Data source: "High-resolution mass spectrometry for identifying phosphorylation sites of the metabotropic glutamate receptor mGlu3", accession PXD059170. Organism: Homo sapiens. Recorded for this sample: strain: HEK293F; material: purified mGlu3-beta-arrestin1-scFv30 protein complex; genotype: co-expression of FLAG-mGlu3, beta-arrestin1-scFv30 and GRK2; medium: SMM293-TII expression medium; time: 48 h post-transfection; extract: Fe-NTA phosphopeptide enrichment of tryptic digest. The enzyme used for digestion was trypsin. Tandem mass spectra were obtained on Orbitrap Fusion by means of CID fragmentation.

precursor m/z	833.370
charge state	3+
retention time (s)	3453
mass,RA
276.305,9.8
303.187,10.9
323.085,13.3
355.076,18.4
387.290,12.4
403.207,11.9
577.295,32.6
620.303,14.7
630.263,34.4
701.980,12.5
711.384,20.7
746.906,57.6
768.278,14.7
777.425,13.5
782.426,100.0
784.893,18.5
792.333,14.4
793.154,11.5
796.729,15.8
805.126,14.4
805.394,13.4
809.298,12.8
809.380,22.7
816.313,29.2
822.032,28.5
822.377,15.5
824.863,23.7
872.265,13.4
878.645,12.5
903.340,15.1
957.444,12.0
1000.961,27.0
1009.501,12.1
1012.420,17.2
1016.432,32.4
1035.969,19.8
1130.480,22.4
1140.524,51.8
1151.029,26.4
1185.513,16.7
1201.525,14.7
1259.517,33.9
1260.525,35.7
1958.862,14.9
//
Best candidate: no reliable match
Precursor neutral mass: 2497.088 Da